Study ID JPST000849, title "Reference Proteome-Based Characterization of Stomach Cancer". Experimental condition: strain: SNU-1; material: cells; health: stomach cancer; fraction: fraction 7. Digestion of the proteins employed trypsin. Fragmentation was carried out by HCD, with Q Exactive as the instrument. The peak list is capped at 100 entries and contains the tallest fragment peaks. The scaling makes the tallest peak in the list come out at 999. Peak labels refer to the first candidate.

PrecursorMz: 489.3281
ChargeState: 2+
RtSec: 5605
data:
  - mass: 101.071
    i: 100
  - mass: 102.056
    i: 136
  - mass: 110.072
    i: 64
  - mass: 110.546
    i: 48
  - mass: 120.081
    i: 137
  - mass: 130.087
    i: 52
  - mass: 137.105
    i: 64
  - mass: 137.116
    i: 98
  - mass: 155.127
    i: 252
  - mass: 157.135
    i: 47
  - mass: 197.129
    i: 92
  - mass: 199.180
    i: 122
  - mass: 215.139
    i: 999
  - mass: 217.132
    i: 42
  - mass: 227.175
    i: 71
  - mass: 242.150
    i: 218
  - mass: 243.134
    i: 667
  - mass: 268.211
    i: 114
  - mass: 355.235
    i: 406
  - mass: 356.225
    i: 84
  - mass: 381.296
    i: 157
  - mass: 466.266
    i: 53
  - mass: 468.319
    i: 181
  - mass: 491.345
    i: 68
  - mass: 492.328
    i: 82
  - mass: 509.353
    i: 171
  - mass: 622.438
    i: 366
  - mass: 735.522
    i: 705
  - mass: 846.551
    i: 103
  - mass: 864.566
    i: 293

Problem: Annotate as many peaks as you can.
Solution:
y1 +K[Label:13C(6)15N(2)]: 155.13
y2 +I: 268.21
y3 +I: 381.30
y4 +Q: 509.35
y5 +L: 622.44
y6 +I: 735.52
y7 +E: 864.57
b2 +LE: 243.13
y1-H2O: 137.12
y4-H2O: 491.35
y4-NH3: 492.33
y7-H2O: 846.55
a2: 215.14
internal IL-CO: 199.18
internal IL: 227.18
internal LQ: 242.15
internal ILQ: 355.24
internal ILQI: 468.32
immonium Q: 101.07
immonium E: 102.06

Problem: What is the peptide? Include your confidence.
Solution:
  LEILQIIK[Label:13C(6)15N(2)] (0.85)
  LEILQLLK[Label:13C(6)15N(2)] (0.10)